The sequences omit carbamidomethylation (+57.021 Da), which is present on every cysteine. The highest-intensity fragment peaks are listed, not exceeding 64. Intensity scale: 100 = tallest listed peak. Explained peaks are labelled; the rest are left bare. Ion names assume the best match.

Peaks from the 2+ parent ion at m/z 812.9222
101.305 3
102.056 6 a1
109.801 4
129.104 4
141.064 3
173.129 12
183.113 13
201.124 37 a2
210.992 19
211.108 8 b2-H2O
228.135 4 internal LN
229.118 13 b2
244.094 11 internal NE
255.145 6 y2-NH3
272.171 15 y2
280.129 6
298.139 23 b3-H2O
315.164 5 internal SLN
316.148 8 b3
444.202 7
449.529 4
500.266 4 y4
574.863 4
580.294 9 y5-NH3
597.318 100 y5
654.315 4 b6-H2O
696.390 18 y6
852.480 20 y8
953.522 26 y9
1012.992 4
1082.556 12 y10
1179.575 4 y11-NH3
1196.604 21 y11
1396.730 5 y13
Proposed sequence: EVSLNETGVVPPMPR (very high)
Formula: C70H117N19O23S; Precursor mass error: +0.5 ppm; Share of listed intensity explained: 81%; Bond coverage: 10 of 14; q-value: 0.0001; Protein match: DUF541 domain-containing protein (H16_A2977, Q0K7G8); Taxon: Cupriavidus necator; Precursor neutral mass: 1623.830 Da; Order taken from the database: E1-V2, G8-V9, P12-M13, P14-R15

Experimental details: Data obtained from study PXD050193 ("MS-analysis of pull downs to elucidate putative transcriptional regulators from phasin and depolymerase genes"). Source organism: Cupriavidus necator H16. Sample details: strain: Re2058/pCB113 (derived from H16); material: promoter pull-down eluate from crude protein extract; medium: mineral salts medium with canola oil and urea; treatment: promoter DNA pull-down. Digestion of the proteins employed trypsin. MS instrument: Q Exactive HF. Processing: isotope clusters collapsed and converted to charge 1; other peaks left as measured.